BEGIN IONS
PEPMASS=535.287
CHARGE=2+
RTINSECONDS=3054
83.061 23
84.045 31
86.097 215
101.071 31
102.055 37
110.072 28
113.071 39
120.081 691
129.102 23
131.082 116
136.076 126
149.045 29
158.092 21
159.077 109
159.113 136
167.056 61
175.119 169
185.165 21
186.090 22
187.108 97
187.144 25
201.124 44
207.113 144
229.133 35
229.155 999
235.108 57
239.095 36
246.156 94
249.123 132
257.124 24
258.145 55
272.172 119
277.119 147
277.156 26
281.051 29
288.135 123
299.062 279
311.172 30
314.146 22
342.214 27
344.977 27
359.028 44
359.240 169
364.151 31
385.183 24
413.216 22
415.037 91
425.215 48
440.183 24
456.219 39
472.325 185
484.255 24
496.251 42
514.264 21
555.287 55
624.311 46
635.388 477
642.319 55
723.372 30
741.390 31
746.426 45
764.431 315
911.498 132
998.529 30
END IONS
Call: ASFEYLLAR
Assignment confidence: secure
Modifications: none
Intensity explained: 57%
From protein: Uncharacterized protein (FRAAL4517, Q0RH74)
Protein positions: 56-64
Organism: Frankia alni
Residues whose order the peaks leave open: none
Fragment assignments:
immonium E-H2O 84.045
immonium L/I 86.097
immonium E 102.055
immonium F 120.081
a2 131.082
immonium Y 136.076
y1-NH3 158.092
b2 159.077
y1 175.119
int SF-CO 207.113
y2-NH3 229.133
int SF 235.108
y2 246.156
int FE-CO 249.123
int FE 277.119
int YL 277.156
b3-H2O 288.135
y3-NH3 342.214
y3 359.240
int SFE 364.151
int FEY 440.183
y4 472.325
y5 635.388
y6-H2O 746.426
y6 764.431
y7 911.498
y8 998.529
Apparently also in the isolation window: SVAAGGAQVVPL (2+), giving b2 187.108, y2 229.155, b3 258.145, b7 514.264, b8 642.319, b9 741.390

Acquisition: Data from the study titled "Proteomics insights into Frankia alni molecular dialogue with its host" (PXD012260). The biological material was derived from Frankia alni ACN14a. Sample conditions: strain: ACN14a. Digestion was done with trypsin. Spectra were acquired on Q Exactive.